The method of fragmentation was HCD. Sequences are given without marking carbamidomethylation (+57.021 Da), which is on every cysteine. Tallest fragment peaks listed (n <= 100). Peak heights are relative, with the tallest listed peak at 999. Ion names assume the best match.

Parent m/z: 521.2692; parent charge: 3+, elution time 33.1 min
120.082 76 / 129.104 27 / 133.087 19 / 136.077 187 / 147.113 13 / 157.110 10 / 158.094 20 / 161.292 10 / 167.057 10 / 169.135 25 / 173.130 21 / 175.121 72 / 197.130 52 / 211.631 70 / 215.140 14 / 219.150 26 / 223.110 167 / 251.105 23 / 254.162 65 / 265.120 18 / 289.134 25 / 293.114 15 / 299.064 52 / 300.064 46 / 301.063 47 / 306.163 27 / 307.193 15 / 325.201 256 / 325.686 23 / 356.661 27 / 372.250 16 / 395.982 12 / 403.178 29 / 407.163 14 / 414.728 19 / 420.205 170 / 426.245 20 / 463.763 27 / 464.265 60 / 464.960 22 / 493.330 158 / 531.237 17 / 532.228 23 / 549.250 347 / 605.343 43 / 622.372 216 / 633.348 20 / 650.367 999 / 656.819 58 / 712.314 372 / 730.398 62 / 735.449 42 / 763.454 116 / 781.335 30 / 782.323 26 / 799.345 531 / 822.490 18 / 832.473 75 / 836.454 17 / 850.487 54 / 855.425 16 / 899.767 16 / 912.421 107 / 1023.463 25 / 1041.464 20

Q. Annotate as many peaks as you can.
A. imm(Y) (136.08) | y(1)-H2O (157.11) | y(1)-NH3 (158.09) | int(PV-CO) (169.14) | y(1) (175.12) | int(PV) (197.13) | b(4)^2 (211.63) | int(SY-CO) (223.11) | int(SY) (251.11) | b(2) (254.16) | int(YE-CO) (265.12) | y(2)-NH3 (289.13) | int(YE) (293.11) | y(2) (306.16) | b(3)-H2O (307.19) | b(3) (325.20) | b(6)^2 (325.69) | y(5)^2 (356.66) | y(3)-NH3 (403.18) | y(3) (420.21) | y(4)-H2O (531.24) | y(4)-NH3 (532.23) | y(4) (549.25) | a(6) (622.37) | b(6)-NH3 (633.35) | b(6) (650.37) | y(5) (712.31) | b(7) (763.45) | y(6)-H2O (781.34) | y(6)-NH3 (782.32) | y(6) (799.35) | a(8) (822.49) | b(8)-H2O (832.47) | b(8) (850.49) | y(7) (912.42) | y(8)-H2O (1023.46) | y(8) (1041.46)

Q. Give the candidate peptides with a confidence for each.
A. RPAPVEISYENMR (prob. 0.99)

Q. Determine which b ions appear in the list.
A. b2, b3, b4, b6, b7 and b8.

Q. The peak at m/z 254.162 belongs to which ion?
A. It is b(2) at m/z 254.162: the first 2 residues (RP), charge 1+.

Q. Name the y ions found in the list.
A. y1, y2, y3, y4, y5, y6, y7 and y8.

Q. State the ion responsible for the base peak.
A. m/z 650.367 is b(6): the first 6 residues (RPAPVE), charge 1+.